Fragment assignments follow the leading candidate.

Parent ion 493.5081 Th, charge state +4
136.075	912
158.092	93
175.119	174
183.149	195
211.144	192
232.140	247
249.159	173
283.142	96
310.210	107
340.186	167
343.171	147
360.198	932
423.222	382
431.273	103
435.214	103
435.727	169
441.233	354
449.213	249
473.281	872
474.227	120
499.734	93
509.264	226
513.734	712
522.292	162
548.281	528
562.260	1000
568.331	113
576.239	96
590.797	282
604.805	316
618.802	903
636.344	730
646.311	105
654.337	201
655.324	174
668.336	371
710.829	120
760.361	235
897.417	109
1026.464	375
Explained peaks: 175.119 = y1 +R, 232.140 = y2 +G, 360.198 = y3 +Q, 473.281 = y4 +L, 636.344 = y5 +Y, 548.281 = b4, 760.361 = b6 +PD, 897.417 = b7 +H, 449.213 = b7^2, 1026.464 = b8 +E, 513.734 = b8^2, 562.260 = b9^2 +P, 618.802 = b10^2 +L, 668.336 = b11^2 +V, 158.092 = y1-NH3, 343.171 = y3-NH3, 655.324 = y11-NH3^2, 183.149 = int. PL-CO, 211.144 = int. PL, 310.210 = int. PLV, 340.186 = int. EPL, 576.239 = int. PDHEP, 136.075 = imm. Y
Top candidate: LRYDPDHEPLVYLQGR (confidence 99%)
PTMs: none
Calculated mass: 1970.0010 Da
Precursor error: +1.2 ppm
Backbone bonds with an ion: 11 of 15
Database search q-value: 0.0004
Source protein: FMN reductase (CCNA_02358, A0A0H3CAG3)
Measured neutral mass: 1970.003 Da

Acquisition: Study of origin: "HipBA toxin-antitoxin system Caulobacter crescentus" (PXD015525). The analysed material came from Caulobacter vibrioides NA1000. The sample: strain: NA1000; material: cells; genotype: wild type; time: exponential phase; medium: PYE; extract: SCX fraction, IMAC phosphopeptide enrichment. Peptides were produced with trypsin as the protease. Spectra were acquired by HCD fragmentation; the instrument was Q Exactive.